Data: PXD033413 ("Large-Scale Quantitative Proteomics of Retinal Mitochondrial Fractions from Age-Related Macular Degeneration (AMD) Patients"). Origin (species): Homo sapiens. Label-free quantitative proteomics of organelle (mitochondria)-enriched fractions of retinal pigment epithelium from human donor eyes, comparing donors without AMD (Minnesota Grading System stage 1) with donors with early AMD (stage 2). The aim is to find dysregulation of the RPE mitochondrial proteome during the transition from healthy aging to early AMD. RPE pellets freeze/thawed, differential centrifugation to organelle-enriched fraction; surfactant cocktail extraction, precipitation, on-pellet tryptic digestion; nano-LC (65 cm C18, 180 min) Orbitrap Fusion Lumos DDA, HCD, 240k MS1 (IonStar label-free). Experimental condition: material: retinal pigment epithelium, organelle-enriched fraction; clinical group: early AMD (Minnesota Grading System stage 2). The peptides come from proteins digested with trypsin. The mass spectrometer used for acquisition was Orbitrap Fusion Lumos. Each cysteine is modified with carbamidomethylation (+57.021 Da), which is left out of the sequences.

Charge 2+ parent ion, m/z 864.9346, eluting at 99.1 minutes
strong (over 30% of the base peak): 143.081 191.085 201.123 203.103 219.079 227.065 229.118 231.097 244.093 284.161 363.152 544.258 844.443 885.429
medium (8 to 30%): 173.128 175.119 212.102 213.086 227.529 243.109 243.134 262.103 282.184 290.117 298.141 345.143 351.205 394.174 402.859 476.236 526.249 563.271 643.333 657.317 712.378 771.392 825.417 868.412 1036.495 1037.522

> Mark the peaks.
262.103: y2
363.152: y3
476.236: y4
563.271: y5
844.443: y8
229.118: b2
544.258: b5
643.333: b6
771.392: b7
885.429: b8
244.093: y2-H2O
345.143: y3-H2O
526.249: b5-H2O
868.412: b8-NH3
1036.495: b10-NH3
201.123: a2
203.103: internal TE-CO
212.102: internal NP
213.086: internal TE-H2O
231.097: internal TE
243.109: internal QN
243.134: internal EL
282.184: internal PAI

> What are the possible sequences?
* VELSDVQNPAISITEN (near certain)

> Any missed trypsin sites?
There are none.

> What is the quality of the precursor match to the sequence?
Taking 864.9362 as the calculated m/z, the error equals -1.8 ppm.

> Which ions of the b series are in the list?
b2, b5, b6, b7 and b8.

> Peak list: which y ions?
y2, y3, y4, y5 and y8.